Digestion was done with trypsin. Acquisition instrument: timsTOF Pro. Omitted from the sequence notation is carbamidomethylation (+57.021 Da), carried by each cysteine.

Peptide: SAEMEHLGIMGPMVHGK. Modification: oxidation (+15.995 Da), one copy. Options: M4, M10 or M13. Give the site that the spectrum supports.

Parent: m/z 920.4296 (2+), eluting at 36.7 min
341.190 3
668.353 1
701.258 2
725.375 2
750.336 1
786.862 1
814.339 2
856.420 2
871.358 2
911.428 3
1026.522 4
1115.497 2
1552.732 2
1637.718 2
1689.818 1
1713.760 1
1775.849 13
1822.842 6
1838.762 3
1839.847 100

M4 carries the modification: SAEM[+15.9949]EHLGIMGPMVHGK. Supporting ion data: b7 at 814.339, y8 at 856.420 and y10 at 1026.522. Fit: M4, not M10. Checked against y7 at 725.375, y8 at 856.420 and y10 at 1026.522: M4 fits, no fit for M13.

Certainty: 99%
Assigned peaks: 341.19 -> y3, 668.35 -> y6, 725.38 -> y7, 856.42 -> y8, 1026.52 -> y10, 1552.73 -> y14, 701.26 -> b6, 814.34 -> b7, 871.36 -> b8, 1115.50 -> b10, 750.34 -> b14^2+, 911.43 -> precursor-H2O^2+, 1839.85 -> precursor